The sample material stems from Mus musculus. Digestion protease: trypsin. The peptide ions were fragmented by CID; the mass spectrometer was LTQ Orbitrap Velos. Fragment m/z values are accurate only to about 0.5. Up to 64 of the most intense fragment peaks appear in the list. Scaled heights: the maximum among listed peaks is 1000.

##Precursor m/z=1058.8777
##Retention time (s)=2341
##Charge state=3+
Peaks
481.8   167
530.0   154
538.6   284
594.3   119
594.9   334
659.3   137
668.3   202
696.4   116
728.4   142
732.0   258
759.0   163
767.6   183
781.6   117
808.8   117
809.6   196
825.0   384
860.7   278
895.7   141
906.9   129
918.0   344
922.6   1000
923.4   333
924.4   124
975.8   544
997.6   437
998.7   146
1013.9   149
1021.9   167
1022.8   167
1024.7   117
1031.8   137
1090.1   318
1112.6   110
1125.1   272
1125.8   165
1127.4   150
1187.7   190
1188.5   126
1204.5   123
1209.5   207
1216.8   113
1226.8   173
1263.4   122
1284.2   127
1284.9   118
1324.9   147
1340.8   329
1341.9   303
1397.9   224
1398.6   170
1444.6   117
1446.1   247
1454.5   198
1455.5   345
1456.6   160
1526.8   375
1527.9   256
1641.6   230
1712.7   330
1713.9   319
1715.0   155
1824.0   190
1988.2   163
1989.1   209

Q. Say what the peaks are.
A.
m/z 997.6: y8
m/z 1112.6: y9 +D
m/z 1340.8: y11 +DI
m/z 1455.5: y12 +D
m/z 728.4: y12 2+
m/z 1526.8: y13 +A
m/z 1641.6: y14 +D
m/z 1712.7: y15 +A
m/z 1988.2: y17 +FQ
m/z 1127.4: y19 2+ +HQ
m/z 696.4: b6
m/z 809.6: b7 +L
m/z 922.6: b8 +L
m/z 1187.7: b10 +HQ
m/z 594.3: b10 2+
m/z 732.0: b12 2+ +FQ
m/z 767.6: b13 2+ +A
m/z 825.0: b14 2+ +D
m/z 860.7: b15 2+ +A
m/z 918.0: b16 2+ +D
m/z 975.8: b17 2+ +D
m/z 1125.1: b20 2+ +IDA
m/z 1397.9: b24 2+
m/z 1454.5: b25 2+ +I
m/z 668.3: b11 2+ or a6
m/z 923.4: b8 isotope
m/z 998.7: y8 isotope
m/z 1188.5: b10 isotope
m/z 1341.9: y11 isotope
m/z 1456.6: y12 isotope
m/z 1527.9: y13 isotope
m/z 1989.1: y17 isotope

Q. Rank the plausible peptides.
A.
1. R[+10.0083]LEEASLLHQFQADADDIDAWMLDILK[+8.0142] | 0.99

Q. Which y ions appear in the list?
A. y8, y9, y11, y12, y13, y14, y15, y17 and y19.

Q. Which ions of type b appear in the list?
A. b6, b7, b8, b10, b12, b13, b14, b15, b16, b17, b20, b24 and b25.

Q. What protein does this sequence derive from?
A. Spectrin beta chain, non-erythrocytic 1 (Sptbn1, Q62261), residues 739 to 765.